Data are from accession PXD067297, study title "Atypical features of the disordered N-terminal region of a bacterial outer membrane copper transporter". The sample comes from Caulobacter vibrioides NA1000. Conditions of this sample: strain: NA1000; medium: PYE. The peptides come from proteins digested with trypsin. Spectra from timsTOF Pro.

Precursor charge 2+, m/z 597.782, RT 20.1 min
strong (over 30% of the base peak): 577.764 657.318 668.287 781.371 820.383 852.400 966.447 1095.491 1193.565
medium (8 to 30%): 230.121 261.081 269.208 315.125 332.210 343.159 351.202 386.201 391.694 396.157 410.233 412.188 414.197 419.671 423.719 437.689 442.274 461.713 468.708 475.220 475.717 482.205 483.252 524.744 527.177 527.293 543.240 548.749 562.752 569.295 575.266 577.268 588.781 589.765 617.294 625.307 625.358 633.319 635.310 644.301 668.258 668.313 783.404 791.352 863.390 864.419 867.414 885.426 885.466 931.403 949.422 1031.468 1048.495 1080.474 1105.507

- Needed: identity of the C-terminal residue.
  The residue is glutamine (Q).

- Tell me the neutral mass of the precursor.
  1193.549 Da, found by subtracting 1.00728 from the m/z and multiplying the difference by 2.

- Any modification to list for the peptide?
  Negative.

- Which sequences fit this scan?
  VENALDKDYQ
Est. probability: 99%

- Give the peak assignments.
  668.287  y5
781.371  y6
852.400  y7
966.447  y8
1095.491  y9
343.159  b3
414.197  b4
885.426  b8
1048.495  b9
524.744  b9^2+
949.422  y8-NH3
475.220  y8-NH3^2+
867.414  b8-H2O
1031.468  b9-NH3
386.201  a4
588.781  p-H2O^2+

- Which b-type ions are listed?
  b3, b4, b8 and b9.

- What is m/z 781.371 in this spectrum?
  mz=781.371; ion=y6; description=the last 6 residues (LDKDYQ), charge 1+

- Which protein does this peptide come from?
  Vitamin B12 receptor (CCNA_01826, A0A0H3C7I0), residues 621 to 630 (shared; other genes: 1).